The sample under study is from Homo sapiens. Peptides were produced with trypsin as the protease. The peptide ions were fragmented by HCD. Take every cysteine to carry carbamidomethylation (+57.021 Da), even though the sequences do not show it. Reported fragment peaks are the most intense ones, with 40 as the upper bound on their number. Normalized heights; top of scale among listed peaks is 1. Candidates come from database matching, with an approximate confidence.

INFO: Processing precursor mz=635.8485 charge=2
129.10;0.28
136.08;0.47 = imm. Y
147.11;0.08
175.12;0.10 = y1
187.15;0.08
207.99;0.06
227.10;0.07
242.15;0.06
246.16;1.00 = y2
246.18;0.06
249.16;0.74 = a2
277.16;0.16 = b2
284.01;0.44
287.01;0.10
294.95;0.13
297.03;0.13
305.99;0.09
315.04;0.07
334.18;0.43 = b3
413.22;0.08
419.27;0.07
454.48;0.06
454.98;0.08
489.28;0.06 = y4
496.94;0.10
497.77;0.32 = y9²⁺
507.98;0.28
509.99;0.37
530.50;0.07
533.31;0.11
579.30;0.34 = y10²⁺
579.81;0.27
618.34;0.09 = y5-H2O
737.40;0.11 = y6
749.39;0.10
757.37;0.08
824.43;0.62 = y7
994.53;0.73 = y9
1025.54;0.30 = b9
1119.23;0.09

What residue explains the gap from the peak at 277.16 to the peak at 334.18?
Gap 57.02: glycine (G), residue mass 57.02.

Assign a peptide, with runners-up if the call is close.
LYGLSTFKDAR
Conf.: 99%
Alternative assignments: none found

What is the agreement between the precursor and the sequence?
The m/z should be 635.8431 in theory, so the error is +8.4 ppm.

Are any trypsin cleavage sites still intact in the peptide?
Missed cleavages: 1; C-terminal to K8.

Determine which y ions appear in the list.
y1, y2, y4, y6, y7, y9 and y10.

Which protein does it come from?
Exocyst complex component 6 (EXOC6, Q8TAG9), residues 584 to 594.